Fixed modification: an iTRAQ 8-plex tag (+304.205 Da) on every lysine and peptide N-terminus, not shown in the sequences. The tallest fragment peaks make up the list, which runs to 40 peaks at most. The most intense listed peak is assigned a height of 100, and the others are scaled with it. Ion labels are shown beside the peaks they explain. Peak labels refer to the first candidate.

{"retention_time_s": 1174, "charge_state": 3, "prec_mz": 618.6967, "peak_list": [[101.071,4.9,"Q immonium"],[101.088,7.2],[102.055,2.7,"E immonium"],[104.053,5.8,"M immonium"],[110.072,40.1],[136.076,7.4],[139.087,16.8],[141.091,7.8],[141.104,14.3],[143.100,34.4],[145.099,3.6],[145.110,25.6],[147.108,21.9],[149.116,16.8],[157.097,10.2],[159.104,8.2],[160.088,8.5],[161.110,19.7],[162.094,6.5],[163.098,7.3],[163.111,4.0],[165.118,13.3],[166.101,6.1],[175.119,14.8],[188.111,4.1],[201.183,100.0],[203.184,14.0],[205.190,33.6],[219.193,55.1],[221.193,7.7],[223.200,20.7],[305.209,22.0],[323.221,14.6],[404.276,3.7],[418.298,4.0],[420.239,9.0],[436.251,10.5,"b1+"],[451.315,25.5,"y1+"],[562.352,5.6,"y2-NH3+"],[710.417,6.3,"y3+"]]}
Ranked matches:
- MKEFMQK 90%
Modifications: only the fixed ones; Calculated monoisotopic mass: 1853.0671 Da; Precursor mass error: +0.6 ppm; Matched intensity: 9%; Bonds covered: 3 of 6; Residues whose order the peaks leave open: K2-F4, M5-Q6

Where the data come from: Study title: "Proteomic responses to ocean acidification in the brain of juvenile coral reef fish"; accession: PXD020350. Derived from Acanthochromis polyacanthus. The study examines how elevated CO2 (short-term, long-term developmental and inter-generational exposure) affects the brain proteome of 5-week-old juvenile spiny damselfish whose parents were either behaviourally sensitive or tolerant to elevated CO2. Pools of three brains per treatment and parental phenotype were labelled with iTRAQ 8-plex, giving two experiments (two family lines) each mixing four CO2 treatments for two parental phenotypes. Conditions of this sample: material: whole brain; time: juvenile, 5 weeks old; extract: protein, tryptic peptides, SCX fractionated; mixed channels: control and elevated CO2 (short-term, long-term, inter-generational) for sensitive and tolerant parental phenotypes. Protease: trypsin. The measurements were made on Q Exactive HF.